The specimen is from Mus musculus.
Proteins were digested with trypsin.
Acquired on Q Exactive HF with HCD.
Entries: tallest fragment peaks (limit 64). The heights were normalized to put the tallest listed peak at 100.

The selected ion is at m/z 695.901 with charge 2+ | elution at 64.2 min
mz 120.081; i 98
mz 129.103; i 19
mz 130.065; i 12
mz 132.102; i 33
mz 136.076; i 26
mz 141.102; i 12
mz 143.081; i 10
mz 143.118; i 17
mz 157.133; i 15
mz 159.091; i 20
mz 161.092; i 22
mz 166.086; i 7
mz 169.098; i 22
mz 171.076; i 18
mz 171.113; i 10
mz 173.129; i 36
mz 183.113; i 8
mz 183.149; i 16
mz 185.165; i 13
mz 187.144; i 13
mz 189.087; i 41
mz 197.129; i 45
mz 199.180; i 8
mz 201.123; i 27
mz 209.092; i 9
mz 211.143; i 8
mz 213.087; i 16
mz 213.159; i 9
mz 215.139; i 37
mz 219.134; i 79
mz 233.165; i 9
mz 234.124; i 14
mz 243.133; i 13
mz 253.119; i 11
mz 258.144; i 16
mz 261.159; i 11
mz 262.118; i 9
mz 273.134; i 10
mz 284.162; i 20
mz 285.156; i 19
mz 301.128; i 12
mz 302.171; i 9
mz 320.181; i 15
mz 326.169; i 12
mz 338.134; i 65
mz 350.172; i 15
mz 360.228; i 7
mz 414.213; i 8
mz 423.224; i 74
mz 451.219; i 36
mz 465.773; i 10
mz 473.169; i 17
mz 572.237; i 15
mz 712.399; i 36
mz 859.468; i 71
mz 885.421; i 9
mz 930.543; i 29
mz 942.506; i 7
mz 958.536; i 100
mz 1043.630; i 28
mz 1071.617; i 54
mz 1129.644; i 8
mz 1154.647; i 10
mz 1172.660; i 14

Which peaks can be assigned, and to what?
132.10 y1, 219.13 y2, 320.18 y3, 213.16 b2, 712.40 b6, 859.47 b7, 958.54 b8, 1071.62 b9, 1172.66 b10, 201.12 y2-H2O, 302.17 y3-H2O, 1154.65 b10-H2O, 185.17 a2, 930.54 a8, 1043.63 a9, 360.23 int(FVL), 120.08 imm. F

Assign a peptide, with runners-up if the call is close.
VLDRLDFVLTSL
Est. probability: 0.99

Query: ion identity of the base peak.
m/z 958.536 is assigned as b8, that is, the first 8 residues (VLDRLDFV), charge 1+.

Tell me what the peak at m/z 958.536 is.
That peak, m/z 958.536, is b8: the first 8 residues (VLDRLDFV), charge 1+.